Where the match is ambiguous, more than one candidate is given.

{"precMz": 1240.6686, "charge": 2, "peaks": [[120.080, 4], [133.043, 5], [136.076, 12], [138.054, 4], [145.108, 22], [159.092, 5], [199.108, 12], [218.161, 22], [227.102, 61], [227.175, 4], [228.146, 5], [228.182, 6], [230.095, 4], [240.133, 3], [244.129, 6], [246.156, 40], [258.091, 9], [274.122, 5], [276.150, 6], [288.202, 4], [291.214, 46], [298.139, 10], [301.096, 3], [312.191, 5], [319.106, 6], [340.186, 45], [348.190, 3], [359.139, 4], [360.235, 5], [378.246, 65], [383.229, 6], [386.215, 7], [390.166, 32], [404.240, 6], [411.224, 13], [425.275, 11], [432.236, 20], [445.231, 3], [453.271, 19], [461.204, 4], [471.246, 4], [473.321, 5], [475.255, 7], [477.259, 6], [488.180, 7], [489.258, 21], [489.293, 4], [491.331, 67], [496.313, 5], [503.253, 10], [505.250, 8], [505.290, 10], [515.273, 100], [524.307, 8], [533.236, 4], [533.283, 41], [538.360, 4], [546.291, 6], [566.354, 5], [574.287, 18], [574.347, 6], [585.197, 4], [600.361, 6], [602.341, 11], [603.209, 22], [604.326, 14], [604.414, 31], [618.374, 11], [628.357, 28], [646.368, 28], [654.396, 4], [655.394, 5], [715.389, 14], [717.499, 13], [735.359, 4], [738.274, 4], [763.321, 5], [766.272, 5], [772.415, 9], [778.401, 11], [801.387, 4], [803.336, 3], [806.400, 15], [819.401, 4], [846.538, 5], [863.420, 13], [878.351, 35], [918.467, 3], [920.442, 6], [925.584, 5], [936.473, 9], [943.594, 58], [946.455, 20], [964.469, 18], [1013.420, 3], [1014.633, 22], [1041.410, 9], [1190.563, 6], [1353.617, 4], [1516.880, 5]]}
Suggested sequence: [iTRAQ4plex]-TWTLC[Carbamidomethyl]GTPEYLAPEIILSK[iTRAQ4plex], confident
Modified residues: an iTRAQ 4-plex tag on the N-terminus, carbamidomethylation on C5 and an iTRAQ 4-plex tag on K19; Molecular formula: C109[13C]6H182N24[15N]2O32S; Theoretical neutral mass: 2479.3276 Da
Ion assignments: y1 291.214, y2 378.246, y3 491.331, y4 604.414, y5 717.499, y6 846.538, y7 943.594, y8 1014.633, y12 1516.880, b1 246.156, b2 432.236, b3 533.283, b4 646.368, b5 806.400, b6 863.420, b7 964.469, b9 1190.563, b10 1353.617, y2-H2O 360.235, y3-H2O 473.321, y7-H2O 925.584, b3-H2O 515.273, b4-H2O 628.357, b7-H2O 946.455, a1 218.161, a2 404.240, a3 505.290, a4 618.374, a5 778.401, a7 936.473, TP internal 199.108, PE internal 227.102, II internal 227.175, LC[Carbamidomethyl] internal 274.122, APE internal 298.139, C[Carbamidomethyl]GT-H2O internal 301.096, C[Carbamidomethyl]GT internal 319.106, PEI internal 340.186, YLA internal 348.190, PEY internal 390.166, LAPE internal 411.224, PEII internal 453.271, PEYL internal 503.253, PEIIL internal 566.354, PEYLA internal 574.287, immonium C(cam) 133.043, immonium Y 136.076, immonium W 159.092, intact tag 145.108

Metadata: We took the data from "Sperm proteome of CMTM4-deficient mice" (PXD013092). The origin of the sample is Mus musculus. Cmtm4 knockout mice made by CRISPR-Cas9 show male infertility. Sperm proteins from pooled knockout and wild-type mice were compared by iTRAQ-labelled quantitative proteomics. Sample details: material: sperm; itraq mix: Cmtm4 knockout and wild type. Proteolysis was carried out with trypsin. The measurements were made on Q Exactive.